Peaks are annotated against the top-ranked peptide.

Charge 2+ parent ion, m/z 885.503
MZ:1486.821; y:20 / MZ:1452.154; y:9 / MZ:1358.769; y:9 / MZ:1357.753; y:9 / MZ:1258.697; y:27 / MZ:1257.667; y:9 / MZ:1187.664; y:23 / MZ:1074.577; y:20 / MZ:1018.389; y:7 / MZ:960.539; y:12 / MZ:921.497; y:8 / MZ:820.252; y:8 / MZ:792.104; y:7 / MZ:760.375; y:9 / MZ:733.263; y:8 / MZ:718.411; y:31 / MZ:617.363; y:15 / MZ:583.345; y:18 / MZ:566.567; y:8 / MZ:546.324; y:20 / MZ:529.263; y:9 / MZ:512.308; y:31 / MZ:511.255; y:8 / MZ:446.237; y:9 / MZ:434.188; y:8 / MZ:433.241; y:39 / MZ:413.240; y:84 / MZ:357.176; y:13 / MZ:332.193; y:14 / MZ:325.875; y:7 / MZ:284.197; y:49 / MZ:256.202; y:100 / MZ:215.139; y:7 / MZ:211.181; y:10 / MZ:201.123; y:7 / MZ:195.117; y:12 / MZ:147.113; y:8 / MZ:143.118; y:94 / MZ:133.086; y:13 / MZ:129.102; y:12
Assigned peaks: 147.113 [y1 +K]; 332.193 [y3 +GQ]; 433.241 [y4 +T]; 546.324 [y5 +I]; 617.363 [y6 +A]; 718.411 [y7 +T]; 960.539 [y9 +EI]; 1074.577 [y10 +N]; 1187.664 [y11 +I]; 1258.697 [y12 +A]; 1486.821 [y14 +EV]; 284.197 [b2 +[Carbamidomethyl]-II]; 413.240 [b3 +E]; 512.308 [b4 +V]; 583.345 [b5 +A]; 129.102 [y1-H2O]; 921.497 [b8-H2O]; 143.118 [a1]; 256.202 [a2]; 215.139 [internal IT]; 357.176 [internal INE]
Peptide matches:
- [Carbamidomethyl]-IIEVAINEITAITGQK (prob. 65%)
Neutral mass: 1768.991 Da

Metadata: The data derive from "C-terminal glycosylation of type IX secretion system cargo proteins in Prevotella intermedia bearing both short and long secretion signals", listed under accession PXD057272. organism=Prevotella intermedia ATCC 25611 = DSM 20706. Recorded for this sample: strain: ATCC 25611; medium: brain-heart infusion and tryptic soy broth with hemin, vitamin K and cysteine; time: 24 h growth. The digest was prepared with trypsin. Instrument of acquisition: Orbitrap Fusion Lumos.